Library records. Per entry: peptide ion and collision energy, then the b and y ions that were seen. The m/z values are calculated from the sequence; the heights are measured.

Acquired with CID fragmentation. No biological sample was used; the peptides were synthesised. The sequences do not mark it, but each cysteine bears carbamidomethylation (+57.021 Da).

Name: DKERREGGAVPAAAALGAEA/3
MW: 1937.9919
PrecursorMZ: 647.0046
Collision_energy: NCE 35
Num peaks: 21
219.098 4 y2
347.156 4 y4
460.240 8 y5
500.252 8 b9++
531.277 24 y6
549.786 16 b10++
598.313 2 b11++
602.314 12 y7
633.831 2 b12++
669.350 10 b13++
704.868 29 b14++
705.870 8 y16++
740.387 71 b15++
783.921 6 y17++
796.929 73 b16++
825.440 51 b17++
841.441 6 y10
848.442 8 y18++
860.958 100 b18++
925.479 8 b19++
940.510 6 y11

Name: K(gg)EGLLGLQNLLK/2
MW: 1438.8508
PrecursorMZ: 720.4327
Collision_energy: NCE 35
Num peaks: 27
260.197 5 y2
356.703 2 b6++
372.188 19 b2
373.281 6 y3
413.245 2 b7++
429.209 6 b3
487.324 13 y4
506.332 3 y9++
534.296 2 b9++
542.293 31 b4
590.838 5 b10++
599.364 2 y11++
615.382 20 y5
647.380 3 b11++
655.377 57 b5
712.399 11 b6
728.466 8 y6
785.488 100 y7
825.483 17 b7
898.572 73 y8
953.541 9 b8
1011.656 10 y9
1067.584 4 b9
1068.678 85 y10
1180.668 11 b10
1197.720 7 y11
1293.753 13 b11

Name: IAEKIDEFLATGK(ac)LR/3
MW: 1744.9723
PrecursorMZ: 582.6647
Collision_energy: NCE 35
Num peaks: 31
175.119 2 y1
185.128 2 b2
229.658 2 y3++
288.203 8 y2
308.692 7 y5++
314.171 4 b3
335.692 28 b6++
344.211 9 y6++
400.753 3 y7++
442.266 3 b4
458.309 8 y3
473.748 15 b8++
515.330 64 y4
530.290 49 b9++
538.809 3 y9++
555.350 4 b5
565.808 54 b10++
616.378 100 y5
644.843 3 b12++
670.377 12 b6
687.415 31 y6
729.896 12 b13++
781.433 3 y13++
786.438 12 b14++
799.420 8 b7
800.499 4 y7
816.951 1 y14++
946.488 42 b8
947.567 11 y8
1059.572 17 b9
1130.609 4 b10

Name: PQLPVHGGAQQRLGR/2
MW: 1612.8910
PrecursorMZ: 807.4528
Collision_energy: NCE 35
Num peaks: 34
226.119 7 b2
339.203 33 b3
345.224 12 y3
393.716 2 b8++
429.235 2 b9++
436.255 5 b4
471.765 5 y9++
493.264 2 b10++
501.326 7 y4
535.324 12 b5
540.294 16 y10++
629.384 30 y5
635.344 9 b12++
638.355 100 y12++
672.383 30 b6
691.886 7 b13++
694.897 49 y13++
720.397 14 b14++
729.404 72 b7
757.443 9 y6
758.926 19 y14++
786.426 67 b8
828.480 2 y7
857.463 7 b9
885.501 9 y8
942.523 28 y9
985.521 12 b10
1079.582 21 y10
1113.580 9 b11
1178.650 5 y11
1269.681 9 b12
1275.703 19 y12
1382.765 5 b13
1439.787 19 b14

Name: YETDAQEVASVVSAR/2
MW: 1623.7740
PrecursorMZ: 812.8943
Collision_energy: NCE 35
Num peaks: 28
246.156 2 y2
293.113 9 b2
333.188 37 y3
394.161 5 b3
432.257 42 y4
509.188 7 b4
523.285 6 y10++
531.325 21 y5
580.225 11 b5
618.357 76 y6
666.841 17 y13++
689.394 100 y7
708.284 20 b6
731.363 2 y14++
788.462 61 y8
837.326 19 b7
917.505 62 y9
936.395 35 b8
1007.432 33 b9
1045.564 54 y10
1094.464 9 b10
1116.601 20 y11
1193.532 13 b11
1231.628 17 y12
1292.600 24 b12
1332.675 23 y13
1379.633 3 b13
1450.670 4 b14